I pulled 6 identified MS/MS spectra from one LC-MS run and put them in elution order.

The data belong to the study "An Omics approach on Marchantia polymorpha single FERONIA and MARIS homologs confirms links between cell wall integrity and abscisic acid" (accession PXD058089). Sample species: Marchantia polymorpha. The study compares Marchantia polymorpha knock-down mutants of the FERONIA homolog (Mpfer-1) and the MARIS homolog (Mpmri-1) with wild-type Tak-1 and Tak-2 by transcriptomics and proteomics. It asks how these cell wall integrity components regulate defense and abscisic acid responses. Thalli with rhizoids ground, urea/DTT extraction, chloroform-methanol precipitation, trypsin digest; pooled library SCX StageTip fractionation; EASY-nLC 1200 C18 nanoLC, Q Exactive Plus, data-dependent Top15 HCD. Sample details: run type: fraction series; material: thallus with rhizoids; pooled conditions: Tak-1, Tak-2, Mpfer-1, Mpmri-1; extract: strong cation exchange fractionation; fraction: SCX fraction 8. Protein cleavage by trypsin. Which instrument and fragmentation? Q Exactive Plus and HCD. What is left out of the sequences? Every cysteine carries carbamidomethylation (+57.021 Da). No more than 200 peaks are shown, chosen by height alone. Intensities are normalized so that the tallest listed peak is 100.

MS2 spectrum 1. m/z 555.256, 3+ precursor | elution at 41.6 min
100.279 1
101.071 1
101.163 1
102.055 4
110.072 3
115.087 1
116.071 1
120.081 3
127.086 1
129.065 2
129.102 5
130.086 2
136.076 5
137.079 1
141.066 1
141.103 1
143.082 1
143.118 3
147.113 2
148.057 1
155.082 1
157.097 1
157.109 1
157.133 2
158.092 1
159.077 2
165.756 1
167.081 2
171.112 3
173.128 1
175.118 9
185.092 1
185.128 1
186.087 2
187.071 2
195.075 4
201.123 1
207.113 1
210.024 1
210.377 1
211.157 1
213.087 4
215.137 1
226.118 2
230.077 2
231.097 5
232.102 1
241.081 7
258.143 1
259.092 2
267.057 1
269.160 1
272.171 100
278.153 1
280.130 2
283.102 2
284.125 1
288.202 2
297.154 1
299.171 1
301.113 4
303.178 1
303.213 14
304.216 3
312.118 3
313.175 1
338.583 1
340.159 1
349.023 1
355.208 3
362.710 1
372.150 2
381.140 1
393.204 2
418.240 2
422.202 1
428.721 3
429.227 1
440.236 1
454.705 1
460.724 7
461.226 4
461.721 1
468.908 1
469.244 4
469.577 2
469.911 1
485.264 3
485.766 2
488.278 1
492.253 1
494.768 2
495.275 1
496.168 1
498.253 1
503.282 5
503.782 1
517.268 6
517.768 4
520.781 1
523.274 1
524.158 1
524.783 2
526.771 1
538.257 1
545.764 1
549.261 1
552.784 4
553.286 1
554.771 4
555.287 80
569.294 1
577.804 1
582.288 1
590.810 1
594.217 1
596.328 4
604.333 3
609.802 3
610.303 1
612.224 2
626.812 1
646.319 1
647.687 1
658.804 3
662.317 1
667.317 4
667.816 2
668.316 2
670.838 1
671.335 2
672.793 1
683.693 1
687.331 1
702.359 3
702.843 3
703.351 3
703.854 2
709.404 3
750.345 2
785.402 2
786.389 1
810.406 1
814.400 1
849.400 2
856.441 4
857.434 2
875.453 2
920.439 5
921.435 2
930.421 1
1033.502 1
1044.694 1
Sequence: EEADNAIAM[Oxidation]FHDKR selected as M+1, high, 98%
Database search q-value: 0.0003
Assignments:
- 102.055: a1
- 110.072: imm(H)
- 120.081: imm(F)
- 157.109: y1-H2O
- 158.092: y1-NH3
- 175.118: y1
- 231.097: a2
- 232.102: a2 iso1
- 241.081: b2-H2O
- 259.092: b2
- 278.153: y4++
- 299.171: internal NAI
- 301.113: internal ADN
- 303.213: y2
- 304.216: y2 iso1
- 312.118: b3-H2O
- 372.150: internal ADNA
- 418.240: y3
- 428.721: y7-CH4SO++
- 429.227: y7-CH4SO++ iso1
- 460.724: y7++
- 461.226: y7++ iso1
- 485.264: y8-CH4SO++
- 485.766: y8-CH4SO++ iso1
- 517.268: y8++
- 517.768: y8++ iso1
- 520.781: y9-CH4SO++
- 552.784: y9++
- 553.286: y9++ iso1
- 577.804: y10-CH4SO++
- 609.802: y10++
- 610.303: y10++ iso1
- 612.224: b6-H2O
- 658.804: y11-NH3++
- 667.317: y11++
- 667.816: y11++ iso1
- 668.316: y11++ iso2
- 670.838: y12-CH4SO++
- 671.335: y12-CH4SO++ iso1
- 702.359: y5
- 702.843: y12++
- 703.351: y12++ iso1
- 703.854: y12++ iso2
- 785.402: y6-CH4SO
- 849.400: y6
- 856.441: y7-CH4SO
- 920.439: y7
- 921.435: y7 iso1

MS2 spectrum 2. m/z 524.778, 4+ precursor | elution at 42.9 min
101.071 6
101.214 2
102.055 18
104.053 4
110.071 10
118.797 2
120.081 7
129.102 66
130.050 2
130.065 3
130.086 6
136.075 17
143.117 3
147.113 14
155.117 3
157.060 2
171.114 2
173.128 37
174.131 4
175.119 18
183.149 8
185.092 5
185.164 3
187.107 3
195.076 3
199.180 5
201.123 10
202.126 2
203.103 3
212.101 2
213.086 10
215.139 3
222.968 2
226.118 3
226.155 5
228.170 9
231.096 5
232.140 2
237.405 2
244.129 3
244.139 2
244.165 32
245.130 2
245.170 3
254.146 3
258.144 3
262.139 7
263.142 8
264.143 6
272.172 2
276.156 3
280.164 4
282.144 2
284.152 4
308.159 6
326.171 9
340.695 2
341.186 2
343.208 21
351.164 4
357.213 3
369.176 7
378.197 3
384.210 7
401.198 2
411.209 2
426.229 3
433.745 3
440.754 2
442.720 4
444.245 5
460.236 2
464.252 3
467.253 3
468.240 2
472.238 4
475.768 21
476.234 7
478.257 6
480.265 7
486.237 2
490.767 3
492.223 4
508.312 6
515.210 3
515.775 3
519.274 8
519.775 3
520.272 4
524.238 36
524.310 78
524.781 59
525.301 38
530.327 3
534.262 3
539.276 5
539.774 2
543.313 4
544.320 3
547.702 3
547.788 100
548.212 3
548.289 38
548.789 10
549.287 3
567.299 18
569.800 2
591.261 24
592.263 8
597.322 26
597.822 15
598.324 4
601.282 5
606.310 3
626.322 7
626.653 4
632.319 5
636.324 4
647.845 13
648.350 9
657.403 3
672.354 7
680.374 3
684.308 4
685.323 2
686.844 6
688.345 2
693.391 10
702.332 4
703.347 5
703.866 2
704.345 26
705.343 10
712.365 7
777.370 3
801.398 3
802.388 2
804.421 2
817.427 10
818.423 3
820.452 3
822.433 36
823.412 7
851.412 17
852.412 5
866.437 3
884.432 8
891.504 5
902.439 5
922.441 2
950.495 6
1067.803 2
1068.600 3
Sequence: TVKDVEETVGGNGPRPSGAPK selected as M+1, high, 99%
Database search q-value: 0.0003
Assignments:
- 102.055: imm(E)
- 129.102: y1-H2O
- 130.086: y1-NH3
- 147.113: y1
- 173.128: a2
- 174.131: a2 iso1
- 201.123: b2
- 202.126: b2 iso1
- 226.118: internal GAP
- 226.155: y2-H2O
- 244.165: y2
- 245.170: y2 iso1
- 258.144: internal TVG
- 401.198: b7++
- 426.229: b4-H2O
- 433.745: y9++
- 442.720: b8-H2O++
- 444.245: b4
- 472.238: internal KDVE
- 490.767: y10++
- 519.274: y11++
- 519.775: y11++ iso1
- 539.276: y6-NH3
- 543.313: b5
- 544.320: b5 iso1
- 547.788: y12++
- 548.289: y12++ iso1
- 548.789: y12++ iso2
- 549.287: y12++ iso3
- 597.322: y13++
- 597.822: y13++ iso1
- 598.324: y13++ iso2
- 632.319: y19+++
- 647.845: y14++
- 648.350: y14++ iso1
- 672.354: b6
- 712.365: y15++
- 801.398: b7
- 884.432: b8-H2O
- 902.439: b8

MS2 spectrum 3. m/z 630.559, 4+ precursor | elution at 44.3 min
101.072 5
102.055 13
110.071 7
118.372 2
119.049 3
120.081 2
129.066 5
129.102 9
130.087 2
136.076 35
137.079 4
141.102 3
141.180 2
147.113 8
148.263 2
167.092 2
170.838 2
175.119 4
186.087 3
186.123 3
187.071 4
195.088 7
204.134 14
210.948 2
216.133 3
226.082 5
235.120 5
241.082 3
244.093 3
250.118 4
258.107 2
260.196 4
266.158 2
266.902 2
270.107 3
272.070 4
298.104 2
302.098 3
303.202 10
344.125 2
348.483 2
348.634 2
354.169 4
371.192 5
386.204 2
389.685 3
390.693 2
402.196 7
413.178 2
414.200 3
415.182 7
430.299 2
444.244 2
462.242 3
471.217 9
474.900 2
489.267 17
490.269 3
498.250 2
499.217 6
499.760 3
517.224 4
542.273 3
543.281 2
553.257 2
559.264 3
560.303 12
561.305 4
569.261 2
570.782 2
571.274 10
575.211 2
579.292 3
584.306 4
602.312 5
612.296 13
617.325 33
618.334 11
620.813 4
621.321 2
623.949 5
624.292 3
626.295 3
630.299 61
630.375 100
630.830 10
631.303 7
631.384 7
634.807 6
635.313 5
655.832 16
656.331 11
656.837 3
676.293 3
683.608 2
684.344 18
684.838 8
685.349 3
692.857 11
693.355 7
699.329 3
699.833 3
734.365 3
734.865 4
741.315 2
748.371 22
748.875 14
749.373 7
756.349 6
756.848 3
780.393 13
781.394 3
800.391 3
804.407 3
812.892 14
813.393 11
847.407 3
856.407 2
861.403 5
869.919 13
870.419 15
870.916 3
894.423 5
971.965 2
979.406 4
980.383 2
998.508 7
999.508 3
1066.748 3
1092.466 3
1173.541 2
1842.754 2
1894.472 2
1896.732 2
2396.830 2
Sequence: AGVPHGVVSGHPSGAGQENYGAGEVGK selected as M+1, high, 99%
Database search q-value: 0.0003
Assignments:
- 101.072: a2
- 102.055: imm(E)
- 110.071: imm(H)
- 129.066: b2
- 129.102: y1-H2O
- 130.087: y1-NH3
- 136.076: imm(Y)
- 137.079: imm(Y) iso1
- 147.113: y1
- 167.092: internal HG-CO
- 186.087: internal GQ
- 186.123: y2-H2O
- 187.071: internal GE
- 195.088: internal HG
- 204.134: y2
- 226.082: internal EN-H2O
- 235.120: internal PH
- 244.093: internal EN
- 258.107: internal QE
- 303.202: y3
- 444.244: b5-H2O
- 462.242: b5
- 489.267: y5
- 490.269: y5 iso1
- 499.760: b11++
- 542.273: b18+++
- 553.257: y17+++
- 560.303: y6
- 561.305: y6 iso1
- 617.325: y7
- 618.334: y7 iso1
- 655.832: b15++
- 656.331: b15++ iso1
- 656.837: b15++ iso2
- 684.344: b16++
- 748.371: b17++
- 748.875: b17++ iso1
- 749.373: b17++ iso2
- 780.393: y8
- 781.394: y8 iso1
- 812.892: b18++
- 813.393: b18++ iso1
- 861.403: b19-NH3++
- 869.919: b19++
- 870.419: b19++ iso1
- 870.916: b19++ iso2
- 894.423: y9
- 998.508: b11
- 999.508: b11 iso1

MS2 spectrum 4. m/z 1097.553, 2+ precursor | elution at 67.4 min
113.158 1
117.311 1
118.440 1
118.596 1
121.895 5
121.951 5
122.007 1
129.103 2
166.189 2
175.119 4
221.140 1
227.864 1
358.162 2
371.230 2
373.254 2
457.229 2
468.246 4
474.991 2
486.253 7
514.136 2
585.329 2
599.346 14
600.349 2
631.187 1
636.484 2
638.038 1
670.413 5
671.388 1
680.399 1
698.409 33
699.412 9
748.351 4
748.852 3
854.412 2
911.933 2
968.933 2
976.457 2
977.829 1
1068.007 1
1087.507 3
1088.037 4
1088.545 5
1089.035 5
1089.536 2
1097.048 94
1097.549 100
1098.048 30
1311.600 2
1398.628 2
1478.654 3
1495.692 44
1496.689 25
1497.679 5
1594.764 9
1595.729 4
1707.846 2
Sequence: KLEDIVPSSHNCDVPEVVR selected as M+1, high, 99%
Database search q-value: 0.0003
Assignments:
- 175.119: y1
- 358.162: internal LED
- 371.230: b3
- 373.254: y3
- 457.229: internal EDIV
- 468.246: b4-H2O
- 486.253: b4
- 599.346: b5
- 600.349: b5 iso1
- 670.413: a6
- 680.399: b6-H2O
- 698.409: b6
- 699.412: b6 iso1
- 748.351: b13++
- 748.852: b13++ iso1
- 854.412: y15++
- 911.933: y16++
- 976.457: y17++
- 1087.507: y9
- 1088.037: precursor-H2O++
- 1088.545: precursor-H2O++ iso1
- 1097.048: precursor++
- 1097.549: precursor++ iso1
- 1098.048: precursor++ iso2
- 1311.600: y11
- 1398.628: y12
- 1478.654: b13-NH3
- 1495.692: b13
- 1496.689: b13 iso1
- 1594.764: b14
- 1707.846: y15

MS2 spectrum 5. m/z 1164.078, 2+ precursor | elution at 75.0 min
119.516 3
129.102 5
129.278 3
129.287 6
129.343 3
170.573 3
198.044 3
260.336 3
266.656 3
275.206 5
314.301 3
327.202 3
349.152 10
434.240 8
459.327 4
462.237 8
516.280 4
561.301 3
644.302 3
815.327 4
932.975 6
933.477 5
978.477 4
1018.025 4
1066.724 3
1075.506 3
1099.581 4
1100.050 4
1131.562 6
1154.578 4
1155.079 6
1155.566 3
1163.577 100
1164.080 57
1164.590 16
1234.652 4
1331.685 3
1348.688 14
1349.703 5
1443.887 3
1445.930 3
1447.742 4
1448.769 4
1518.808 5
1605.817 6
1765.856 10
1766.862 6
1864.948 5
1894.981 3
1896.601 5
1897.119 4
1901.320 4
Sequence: GAYGIVCSAVNSETTEEVAIKK selected as M+1, fairly high, 90%
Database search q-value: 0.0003
Assignments:
- 129.102: y1-H2O
- 275.206: y2
- 349.152: b4
- 434.240: a5
- 459.327: y4
- 462.237: b5
- 561.301: b6
- 932.975: y17++
- 933.477: y17++ iso1
- 978.477: b10
- 1018.025: y19++
- 1075.506: b11-NH3
- 1154.578: precursor-H2O++
- 1155.079: precursor-H2O++ iso1
- 1163.577: precursor++
- 1164.080: precursor++ iso1
- 1164.590: precursor++ iso2
- 1234.652: y11
- 1331.685: y12-NH3
- 1348.688: y12
- 1447.742: y13
- 1518.808: y14
- 1605.817: y15
- 1765.856: y16
- 1766.862: y16 iso1
- 1864.948: y17

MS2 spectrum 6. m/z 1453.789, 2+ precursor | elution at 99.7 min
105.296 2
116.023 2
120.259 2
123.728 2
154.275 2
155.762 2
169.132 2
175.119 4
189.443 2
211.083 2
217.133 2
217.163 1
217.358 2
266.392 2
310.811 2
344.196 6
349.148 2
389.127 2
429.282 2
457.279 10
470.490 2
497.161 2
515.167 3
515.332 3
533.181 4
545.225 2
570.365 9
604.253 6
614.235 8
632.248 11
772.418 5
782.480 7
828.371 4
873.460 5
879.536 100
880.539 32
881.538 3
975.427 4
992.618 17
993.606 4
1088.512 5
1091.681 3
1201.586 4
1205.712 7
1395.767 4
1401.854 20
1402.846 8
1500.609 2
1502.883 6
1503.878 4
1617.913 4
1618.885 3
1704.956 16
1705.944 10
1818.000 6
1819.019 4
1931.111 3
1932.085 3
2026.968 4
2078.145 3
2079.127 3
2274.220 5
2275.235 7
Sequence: SDGESGVPVFLISDTPVNVLPPGLNLLR selected as M+1, high, 99%
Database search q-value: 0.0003
Assignments:
- 175.119: y1
- 344.196: internal PVF
- 389.127: b4
- 457.279: internal PVFL
- 515.167: b6-H2O
- 515.332: y4
- 533.181: b6
- 570.365: internal PVFLI
- 604.253: a7
- 614.235: b7-H2O
- 632.248: b7
- 782.480: y7
- 828.371: b9
- 879.536: y8
- 880.539: y8 iso1
- 881.538: y8 iso2
- 975.427: b10
- 992.618: y9
- 1088.512: b11
- 1091.681: y10
- 1201.586: b12
- 1205.712: y11
- 1401.854: y13
- 1402.846: y13 iso1
- 1502.883: y14
- 1503.878: y14 iso1
- 1617.913: y15
- 1704.956: y16
- 1818.000: y17
- 1819.019: y17 iso1
- 1931.111: y18